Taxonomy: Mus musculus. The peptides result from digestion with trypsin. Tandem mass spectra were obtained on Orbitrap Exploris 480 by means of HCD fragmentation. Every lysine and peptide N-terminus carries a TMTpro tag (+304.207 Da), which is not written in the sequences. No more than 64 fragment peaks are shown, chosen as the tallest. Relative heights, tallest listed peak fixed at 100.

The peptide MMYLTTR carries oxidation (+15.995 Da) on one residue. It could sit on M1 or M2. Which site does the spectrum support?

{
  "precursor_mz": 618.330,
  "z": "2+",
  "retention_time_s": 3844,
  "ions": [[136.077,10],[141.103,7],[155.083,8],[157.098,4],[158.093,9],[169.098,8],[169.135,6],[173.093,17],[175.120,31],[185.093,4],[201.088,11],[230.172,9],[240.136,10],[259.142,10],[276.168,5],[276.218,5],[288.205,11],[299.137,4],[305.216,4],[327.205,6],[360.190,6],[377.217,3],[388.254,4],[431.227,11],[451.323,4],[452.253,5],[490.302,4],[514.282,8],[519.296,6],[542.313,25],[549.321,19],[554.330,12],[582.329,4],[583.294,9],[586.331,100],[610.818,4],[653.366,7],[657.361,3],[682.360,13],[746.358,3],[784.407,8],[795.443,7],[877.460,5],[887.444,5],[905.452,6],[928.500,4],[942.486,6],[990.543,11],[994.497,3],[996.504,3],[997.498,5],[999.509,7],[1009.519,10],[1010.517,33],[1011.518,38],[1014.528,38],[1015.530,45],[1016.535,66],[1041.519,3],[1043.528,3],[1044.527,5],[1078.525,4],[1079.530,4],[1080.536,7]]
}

b1 at 452.253 and y6 at 784.407: consistent with M1, not with M2. M(+15.99)MYLTTR, with M1 as the site.

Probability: 99%
Ion assignments: 175.12 (y1), 276.17 (y2), 377.22 (y3), 490.30 (y4), 653.37 (y5), 784.41 (y6), 452.25 (b1), 583.29 (b2), 746.36 (b3), 158.09 (y1-NH3), 259.14 (y2-NH3), 360.19 (y3-NH3), 519.30 (b2-CH4SO), 682.36 (b3-CH4SO), 795.44 (b4-CH4SO), 942.49 (b5-H2O), 1043.53 (b6-H2O), 586.33 (parent-CH4SO^2), 136.08 (immonium Y), 305.22 (cleaved tag)